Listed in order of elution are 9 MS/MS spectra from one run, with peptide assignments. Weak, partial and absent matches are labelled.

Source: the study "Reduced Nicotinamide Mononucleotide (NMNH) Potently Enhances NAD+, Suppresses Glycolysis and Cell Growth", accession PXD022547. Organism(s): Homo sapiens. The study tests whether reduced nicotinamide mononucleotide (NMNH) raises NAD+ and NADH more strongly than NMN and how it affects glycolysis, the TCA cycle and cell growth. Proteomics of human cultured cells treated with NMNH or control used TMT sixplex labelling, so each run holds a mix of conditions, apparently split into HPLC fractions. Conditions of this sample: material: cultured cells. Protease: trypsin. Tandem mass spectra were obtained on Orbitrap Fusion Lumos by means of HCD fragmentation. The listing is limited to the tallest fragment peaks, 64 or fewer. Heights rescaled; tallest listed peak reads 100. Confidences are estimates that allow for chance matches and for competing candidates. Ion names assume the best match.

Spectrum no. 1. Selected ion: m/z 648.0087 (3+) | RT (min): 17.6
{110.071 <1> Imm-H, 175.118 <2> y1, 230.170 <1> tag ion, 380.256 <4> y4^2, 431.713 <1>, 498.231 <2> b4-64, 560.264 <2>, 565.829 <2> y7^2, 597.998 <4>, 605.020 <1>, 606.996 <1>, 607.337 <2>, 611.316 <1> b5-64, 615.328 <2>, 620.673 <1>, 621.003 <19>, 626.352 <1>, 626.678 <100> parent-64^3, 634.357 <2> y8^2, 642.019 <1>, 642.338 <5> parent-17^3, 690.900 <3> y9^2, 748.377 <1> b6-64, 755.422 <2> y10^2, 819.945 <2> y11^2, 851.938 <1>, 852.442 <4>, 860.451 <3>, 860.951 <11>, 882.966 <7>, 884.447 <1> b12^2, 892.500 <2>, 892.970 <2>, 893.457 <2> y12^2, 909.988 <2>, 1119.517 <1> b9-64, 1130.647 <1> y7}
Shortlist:
1) RM[Oxidation]EELHNQEVQK[TMT6plex]R, 90%

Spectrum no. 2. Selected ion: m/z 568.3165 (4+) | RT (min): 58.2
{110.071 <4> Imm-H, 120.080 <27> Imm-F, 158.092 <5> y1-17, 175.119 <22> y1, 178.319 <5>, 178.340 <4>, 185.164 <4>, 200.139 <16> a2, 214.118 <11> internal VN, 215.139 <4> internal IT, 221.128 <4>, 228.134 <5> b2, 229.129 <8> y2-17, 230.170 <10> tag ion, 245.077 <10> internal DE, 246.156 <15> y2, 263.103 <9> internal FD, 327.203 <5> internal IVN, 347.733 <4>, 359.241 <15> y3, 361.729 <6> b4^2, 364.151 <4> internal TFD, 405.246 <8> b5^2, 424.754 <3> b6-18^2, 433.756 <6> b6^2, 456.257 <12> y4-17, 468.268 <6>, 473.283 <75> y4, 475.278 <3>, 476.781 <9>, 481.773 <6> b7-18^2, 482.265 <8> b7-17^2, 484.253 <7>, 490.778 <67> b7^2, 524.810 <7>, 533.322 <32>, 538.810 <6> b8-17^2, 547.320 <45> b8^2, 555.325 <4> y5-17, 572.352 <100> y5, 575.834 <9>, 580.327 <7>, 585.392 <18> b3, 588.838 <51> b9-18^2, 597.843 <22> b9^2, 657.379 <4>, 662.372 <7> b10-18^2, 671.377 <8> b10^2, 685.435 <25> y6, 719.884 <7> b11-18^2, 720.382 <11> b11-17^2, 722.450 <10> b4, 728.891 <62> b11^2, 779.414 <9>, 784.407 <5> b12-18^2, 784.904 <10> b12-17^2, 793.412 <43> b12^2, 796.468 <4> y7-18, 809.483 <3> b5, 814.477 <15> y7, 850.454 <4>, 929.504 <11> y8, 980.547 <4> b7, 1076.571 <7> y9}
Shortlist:
1) NIK[TMT6plex]HSGNITFDEIVNIAR, 99%

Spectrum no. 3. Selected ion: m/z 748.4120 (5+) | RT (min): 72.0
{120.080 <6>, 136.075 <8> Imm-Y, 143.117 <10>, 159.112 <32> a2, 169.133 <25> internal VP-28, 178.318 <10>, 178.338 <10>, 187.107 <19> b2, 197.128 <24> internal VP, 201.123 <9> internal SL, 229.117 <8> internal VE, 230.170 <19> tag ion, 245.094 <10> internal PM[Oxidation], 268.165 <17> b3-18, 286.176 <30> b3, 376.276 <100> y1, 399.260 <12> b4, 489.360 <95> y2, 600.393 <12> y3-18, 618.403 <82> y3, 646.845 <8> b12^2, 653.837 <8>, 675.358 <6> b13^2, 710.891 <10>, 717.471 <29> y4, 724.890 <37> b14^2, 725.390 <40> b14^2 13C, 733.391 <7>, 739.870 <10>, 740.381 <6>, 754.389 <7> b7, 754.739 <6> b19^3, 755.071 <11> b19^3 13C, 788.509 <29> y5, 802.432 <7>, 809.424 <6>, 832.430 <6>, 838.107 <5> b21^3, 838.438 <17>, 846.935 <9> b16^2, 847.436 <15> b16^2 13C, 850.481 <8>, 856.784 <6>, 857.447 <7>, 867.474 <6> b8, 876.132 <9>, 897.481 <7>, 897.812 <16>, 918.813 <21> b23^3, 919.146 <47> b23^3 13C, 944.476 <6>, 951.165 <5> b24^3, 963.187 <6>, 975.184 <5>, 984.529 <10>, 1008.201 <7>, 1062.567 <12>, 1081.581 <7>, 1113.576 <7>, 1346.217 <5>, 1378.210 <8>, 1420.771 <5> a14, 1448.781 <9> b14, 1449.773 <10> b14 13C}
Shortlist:
1) SVVLMSHLGRPDGVPM[Oxidation]PDK[TMT6plex]YSLEPVAVELK[TMT6plex], 98%

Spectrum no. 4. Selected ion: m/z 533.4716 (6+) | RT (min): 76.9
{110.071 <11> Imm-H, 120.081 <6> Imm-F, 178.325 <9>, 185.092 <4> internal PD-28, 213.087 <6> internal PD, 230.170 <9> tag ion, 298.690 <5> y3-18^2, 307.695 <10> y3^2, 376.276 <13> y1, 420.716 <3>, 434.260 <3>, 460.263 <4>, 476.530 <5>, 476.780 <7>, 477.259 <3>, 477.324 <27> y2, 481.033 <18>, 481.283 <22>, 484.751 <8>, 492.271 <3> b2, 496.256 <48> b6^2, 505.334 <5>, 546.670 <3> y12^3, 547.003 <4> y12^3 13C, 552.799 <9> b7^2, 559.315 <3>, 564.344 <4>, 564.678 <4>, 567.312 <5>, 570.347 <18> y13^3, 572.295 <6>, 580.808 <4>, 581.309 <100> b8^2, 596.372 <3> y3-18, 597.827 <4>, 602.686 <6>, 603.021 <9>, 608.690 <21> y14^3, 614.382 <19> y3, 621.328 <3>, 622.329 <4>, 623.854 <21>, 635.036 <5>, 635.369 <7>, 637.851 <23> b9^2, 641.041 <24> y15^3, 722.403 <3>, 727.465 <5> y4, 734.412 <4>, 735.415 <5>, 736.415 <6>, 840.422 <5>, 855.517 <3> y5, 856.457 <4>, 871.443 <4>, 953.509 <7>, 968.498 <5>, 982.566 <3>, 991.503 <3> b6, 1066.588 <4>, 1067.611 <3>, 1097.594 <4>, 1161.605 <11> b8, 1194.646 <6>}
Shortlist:
1) [TMT6plex]-FDREVDIGIPDATGRLEILQIHTK[TMT6plex] isolated at M+1, 99%

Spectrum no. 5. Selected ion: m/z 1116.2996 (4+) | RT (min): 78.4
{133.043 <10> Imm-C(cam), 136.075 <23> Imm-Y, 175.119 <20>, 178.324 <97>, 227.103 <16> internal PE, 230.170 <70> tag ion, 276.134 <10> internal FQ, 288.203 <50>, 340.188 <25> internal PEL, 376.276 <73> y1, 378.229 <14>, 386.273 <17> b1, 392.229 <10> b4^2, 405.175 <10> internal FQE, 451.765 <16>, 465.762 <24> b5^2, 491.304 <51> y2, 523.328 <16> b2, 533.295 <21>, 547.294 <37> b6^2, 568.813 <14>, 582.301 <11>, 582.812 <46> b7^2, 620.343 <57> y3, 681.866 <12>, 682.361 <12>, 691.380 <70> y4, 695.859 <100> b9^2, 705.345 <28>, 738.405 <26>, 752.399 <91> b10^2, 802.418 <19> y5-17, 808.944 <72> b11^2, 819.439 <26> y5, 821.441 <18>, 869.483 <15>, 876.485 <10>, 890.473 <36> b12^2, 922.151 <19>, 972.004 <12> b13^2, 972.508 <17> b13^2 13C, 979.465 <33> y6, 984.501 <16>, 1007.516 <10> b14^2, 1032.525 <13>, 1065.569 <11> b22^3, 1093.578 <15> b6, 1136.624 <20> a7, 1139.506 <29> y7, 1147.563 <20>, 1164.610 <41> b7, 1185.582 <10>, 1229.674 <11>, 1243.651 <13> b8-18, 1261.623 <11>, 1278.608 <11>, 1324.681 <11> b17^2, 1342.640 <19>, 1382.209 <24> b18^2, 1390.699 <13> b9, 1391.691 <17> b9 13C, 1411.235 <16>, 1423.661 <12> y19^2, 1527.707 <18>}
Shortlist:
1) [TMT6plex]-RHPYFYAPELLYYANK[TMT6plex]YN[Deamidated]GVFQEC[Carbamidomethyl]C[Carbamidomethyl]QAEDK[TMT6plex], 75%
2) [TMT6plex]-RHPYFYAPELLYYAN[Deamidated]K[TMT6plex]YNGVFQEC[Carbamidomethyl]C[Carbamidomethyl]QAEDK[TMT6plex], 20%
The doubt is over which residue is modified.

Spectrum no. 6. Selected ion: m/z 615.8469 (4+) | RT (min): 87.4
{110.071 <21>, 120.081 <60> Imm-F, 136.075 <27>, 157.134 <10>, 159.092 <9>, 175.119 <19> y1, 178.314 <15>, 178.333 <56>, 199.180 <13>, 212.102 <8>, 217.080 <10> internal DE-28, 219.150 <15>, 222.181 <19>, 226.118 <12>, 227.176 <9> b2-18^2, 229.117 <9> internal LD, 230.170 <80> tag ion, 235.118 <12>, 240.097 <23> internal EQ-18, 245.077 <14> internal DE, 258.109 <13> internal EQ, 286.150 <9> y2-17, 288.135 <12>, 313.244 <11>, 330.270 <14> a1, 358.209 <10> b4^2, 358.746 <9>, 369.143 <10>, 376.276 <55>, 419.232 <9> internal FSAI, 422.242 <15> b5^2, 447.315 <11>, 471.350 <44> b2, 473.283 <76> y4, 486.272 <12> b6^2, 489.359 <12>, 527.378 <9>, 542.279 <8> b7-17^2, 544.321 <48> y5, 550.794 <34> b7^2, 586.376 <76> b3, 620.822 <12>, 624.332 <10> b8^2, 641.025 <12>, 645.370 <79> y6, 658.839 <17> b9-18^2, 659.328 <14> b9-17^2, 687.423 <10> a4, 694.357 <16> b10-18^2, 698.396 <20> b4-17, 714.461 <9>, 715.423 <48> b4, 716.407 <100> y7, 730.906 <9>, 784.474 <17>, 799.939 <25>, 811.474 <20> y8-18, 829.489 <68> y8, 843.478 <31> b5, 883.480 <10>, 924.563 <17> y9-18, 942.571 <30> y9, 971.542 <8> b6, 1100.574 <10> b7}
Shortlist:
1) K[TMT6plex]LDEQQEFSAIILATAGLQR, 99%

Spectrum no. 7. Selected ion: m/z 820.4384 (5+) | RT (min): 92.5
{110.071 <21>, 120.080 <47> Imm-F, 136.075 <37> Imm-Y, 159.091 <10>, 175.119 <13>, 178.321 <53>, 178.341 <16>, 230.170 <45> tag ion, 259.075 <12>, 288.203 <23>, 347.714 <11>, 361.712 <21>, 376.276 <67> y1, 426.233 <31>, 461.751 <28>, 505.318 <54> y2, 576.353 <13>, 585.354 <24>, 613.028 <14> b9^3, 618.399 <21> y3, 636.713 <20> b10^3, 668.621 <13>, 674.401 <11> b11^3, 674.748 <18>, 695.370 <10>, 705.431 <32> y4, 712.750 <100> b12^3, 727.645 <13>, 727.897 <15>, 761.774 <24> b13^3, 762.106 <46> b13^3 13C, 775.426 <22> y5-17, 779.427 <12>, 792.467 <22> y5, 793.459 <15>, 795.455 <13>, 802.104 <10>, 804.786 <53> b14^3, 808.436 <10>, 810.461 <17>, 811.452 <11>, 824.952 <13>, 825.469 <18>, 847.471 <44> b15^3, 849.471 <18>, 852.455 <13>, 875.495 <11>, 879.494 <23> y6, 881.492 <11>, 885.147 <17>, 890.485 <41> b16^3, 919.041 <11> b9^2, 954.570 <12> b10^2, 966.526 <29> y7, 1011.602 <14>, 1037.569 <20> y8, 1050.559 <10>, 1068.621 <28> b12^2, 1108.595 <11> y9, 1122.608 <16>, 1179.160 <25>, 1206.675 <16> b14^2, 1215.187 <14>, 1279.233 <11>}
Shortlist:
1) [TMT6plex]-DIK[TMT6plex]EK[TMT6plex]LC[Carbamidomethyl]YVALDFEQEM[Oxidation]ATAASSSSLEK[TMT6plex] isolated at M+2, 98%

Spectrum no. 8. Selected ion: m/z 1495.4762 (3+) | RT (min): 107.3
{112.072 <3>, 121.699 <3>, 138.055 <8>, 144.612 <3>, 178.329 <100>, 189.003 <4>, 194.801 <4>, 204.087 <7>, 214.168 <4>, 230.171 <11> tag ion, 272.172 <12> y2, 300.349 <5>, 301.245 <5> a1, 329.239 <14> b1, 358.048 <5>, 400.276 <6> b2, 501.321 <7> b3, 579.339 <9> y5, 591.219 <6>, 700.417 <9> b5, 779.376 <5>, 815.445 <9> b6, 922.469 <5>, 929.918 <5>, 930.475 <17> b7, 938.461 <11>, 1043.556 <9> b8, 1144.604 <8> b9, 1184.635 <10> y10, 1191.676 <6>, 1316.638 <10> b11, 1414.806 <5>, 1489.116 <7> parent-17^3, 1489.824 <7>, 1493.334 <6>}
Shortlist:
1) [TMT6plex]-VATAQDDITGDGTTSNVLIIGELLK[TMT6plex]QADLYISEGLHPR isolated at M+2, 90%

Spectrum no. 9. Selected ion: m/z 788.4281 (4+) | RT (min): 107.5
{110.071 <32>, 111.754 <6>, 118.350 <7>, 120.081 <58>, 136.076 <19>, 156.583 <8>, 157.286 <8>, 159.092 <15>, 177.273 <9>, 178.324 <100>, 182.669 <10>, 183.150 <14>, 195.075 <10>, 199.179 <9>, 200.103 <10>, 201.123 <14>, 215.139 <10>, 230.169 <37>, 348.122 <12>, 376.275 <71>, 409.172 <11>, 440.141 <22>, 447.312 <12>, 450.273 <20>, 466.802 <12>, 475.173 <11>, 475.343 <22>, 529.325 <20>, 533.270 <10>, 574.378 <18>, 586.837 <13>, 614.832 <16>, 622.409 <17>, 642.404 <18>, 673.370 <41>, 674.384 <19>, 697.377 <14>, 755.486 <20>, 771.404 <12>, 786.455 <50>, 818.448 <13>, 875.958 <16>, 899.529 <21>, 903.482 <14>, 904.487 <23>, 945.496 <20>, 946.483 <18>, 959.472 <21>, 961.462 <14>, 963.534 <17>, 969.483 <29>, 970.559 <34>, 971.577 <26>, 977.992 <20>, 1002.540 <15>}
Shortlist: no reliable match